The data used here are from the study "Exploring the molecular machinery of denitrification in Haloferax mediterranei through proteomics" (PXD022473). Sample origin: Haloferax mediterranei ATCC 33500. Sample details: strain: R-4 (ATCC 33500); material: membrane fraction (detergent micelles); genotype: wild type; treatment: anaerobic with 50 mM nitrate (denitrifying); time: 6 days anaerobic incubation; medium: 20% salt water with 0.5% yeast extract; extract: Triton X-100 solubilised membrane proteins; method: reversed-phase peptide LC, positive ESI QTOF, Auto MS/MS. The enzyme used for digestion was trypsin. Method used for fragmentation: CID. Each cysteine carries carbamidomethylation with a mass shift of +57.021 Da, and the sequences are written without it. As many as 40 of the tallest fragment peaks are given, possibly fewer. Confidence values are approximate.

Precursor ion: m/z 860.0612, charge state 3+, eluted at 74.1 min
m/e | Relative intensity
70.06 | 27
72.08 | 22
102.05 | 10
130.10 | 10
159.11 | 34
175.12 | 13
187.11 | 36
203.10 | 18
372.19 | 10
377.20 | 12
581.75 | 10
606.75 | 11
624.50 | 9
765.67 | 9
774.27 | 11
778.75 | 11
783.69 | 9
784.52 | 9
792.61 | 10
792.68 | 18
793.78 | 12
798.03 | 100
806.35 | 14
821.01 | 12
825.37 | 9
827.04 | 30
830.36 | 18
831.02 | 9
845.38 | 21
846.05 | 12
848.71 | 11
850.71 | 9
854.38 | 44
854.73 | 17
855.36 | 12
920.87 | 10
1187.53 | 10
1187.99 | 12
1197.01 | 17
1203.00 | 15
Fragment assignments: none
Rank 1: unidentified
Precursor neutral mass: 2577.162 Da